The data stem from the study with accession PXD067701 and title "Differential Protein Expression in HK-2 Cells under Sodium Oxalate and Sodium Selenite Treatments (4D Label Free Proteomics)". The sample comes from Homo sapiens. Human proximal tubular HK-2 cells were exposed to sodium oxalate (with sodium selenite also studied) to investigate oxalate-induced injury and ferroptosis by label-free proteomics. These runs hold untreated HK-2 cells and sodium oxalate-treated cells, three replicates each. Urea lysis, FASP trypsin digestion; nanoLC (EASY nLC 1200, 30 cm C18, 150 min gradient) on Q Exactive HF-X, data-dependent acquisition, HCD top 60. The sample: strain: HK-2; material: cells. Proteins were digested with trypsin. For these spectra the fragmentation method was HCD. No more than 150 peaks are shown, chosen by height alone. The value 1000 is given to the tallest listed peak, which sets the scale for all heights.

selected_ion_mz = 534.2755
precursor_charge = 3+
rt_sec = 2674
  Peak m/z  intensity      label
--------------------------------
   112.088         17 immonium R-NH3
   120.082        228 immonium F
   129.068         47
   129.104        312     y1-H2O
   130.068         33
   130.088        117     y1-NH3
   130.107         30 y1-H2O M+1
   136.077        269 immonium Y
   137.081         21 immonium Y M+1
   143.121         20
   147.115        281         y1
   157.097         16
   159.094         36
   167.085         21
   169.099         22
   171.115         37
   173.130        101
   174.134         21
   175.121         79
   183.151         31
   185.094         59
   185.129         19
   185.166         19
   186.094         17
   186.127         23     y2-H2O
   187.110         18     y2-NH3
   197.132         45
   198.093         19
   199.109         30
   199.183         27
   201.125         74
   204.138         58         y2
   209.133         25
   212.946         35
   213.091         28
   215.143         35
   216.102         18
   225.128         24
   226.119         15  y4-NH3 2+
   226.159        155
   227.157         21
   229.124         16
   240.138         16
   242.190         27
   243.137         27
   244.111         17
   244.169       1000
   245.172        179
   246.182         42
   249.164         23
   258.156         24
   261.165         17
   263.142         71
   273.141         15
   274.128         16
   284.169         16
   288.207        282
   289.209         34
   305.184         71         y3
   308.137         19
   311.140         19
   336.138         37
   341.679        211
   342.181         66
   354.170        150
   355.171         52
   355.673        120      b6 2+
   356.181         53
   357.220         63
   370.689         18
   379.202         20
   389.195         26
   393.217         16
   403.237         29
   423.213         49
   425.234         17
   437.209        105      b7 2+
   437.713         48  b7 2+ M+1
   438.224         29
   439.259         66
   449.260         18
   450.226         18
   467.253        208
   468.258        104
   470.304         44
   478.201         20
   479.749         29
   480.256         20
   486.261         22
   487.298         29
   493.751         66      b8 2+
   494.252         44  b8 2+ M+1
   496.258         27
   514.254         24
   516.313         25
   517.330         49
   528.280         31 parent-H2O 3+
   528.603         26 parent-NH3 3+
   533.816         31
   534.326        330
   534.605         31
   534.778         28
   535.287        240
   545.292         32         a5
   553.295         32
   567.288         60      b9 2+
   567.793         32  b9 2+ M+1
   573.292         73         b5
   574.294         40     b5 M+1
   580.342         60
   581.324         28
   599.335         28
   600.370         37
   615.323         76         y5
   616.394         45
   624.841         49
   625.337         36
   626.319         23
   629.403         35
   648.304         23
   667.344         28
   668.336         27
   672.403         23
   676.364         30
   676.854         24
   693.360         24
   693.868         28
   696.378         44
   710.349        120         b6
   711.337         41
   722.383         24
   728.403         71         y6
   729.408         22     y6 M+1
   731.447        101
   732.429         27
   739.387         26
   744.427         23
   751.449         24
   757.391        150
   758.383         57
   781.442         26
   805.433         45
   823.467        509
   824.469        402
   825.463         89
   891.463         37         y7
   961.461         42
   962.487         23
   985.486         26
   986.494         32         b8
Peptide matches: {"DGRPFHYLFYTGK": 0.99}
Mods: none; Molecular formula: C77H105N19O19; Monoisotopic mass: 1599.7834 Da; Cleavages seen: 8 of 12; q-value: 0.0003; Protein's organism: Homo sapiens; Precursor neutral mass: 1599.805 Da; Peptide ends: one end was not made by the enzyme; Stretches of unproven order: D1-F5